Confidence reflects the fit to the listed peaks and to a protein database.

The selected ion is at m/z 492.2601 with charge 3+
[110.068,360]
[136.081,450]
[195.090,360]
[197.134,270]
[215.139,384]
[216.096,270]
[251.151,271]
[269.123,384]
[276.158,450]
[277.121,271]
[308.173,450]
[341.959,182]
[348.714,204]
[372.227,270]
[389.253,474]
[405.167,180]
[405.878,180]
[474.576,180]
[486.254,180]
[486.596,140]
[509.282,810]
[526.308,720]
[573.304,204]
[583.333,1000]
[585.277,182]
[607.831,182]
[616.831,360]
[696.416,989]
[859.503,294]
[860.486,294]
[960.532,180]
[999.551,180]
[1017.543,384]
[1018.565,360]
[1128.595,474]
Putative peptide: ELSQGTYLGHITR [99%]
Molecular formula: C64H103N19O21; Calculated monoisotopic mass: 1473.7576 Da; Mass error: +0.6 ppm; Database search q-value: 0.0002; Protein: tRNA-dihydrouridine(20/20a) synthase (dusA, Q8X5V6); Position in protein: 289-301; Taxon: Escherichia coli; Observed mass: 1473.758 Da; Residues whose order the peaks leave open: E1-L2, T6-Y7, I11-R13
What each peak is:
[110.068,360] (unknown)
[136.081,450] (unknown)
[195.090,360] (GH internal)
[197.134,270] (unknown)
[215.139,384] (a2)
[216.096,270] (unknown)
[251.151,271] (HI internal)
[269.123,384] (unknown)
[276.158,450] (unknown)
[277.121,271] (unknown)
[308.173,450] (LGH internal)
[341.959,182] (unknown)
[348.714,204] (y6(2+))
[372.227,270] (y3-NH3)
[389.253,474] (y3)
[405.167,180] (unknown)
[405.878,180] (unknown)
[474.576,180] (unknown)
[486.254,180] (prec-H2O(3+))
[486.596,140] (unknown)
[509.282,810] (y9(2+))
[526.308,720] (y4)
[573.304,204] (y10(2+))
[583.333,1000] (y5)
[585.277,182] (unknown)
[607.831,182] (unknown)
[616.831,360] (y11(2+))
[696.416,989] (y6)
[859.503,294] (unknown)
[860.486,294] (unknown)
[960.532,180] (y8)
[999.551,180] (y9-H2O)
[1017.543,384] (y9)
[1018.565,360] (unknown)
[1128.595,474] (y10-NH3)

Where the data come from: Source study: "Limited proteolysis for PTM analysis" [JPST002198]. Proteolysis: trypsin. Mass spectrometer: TripleTOF 5600.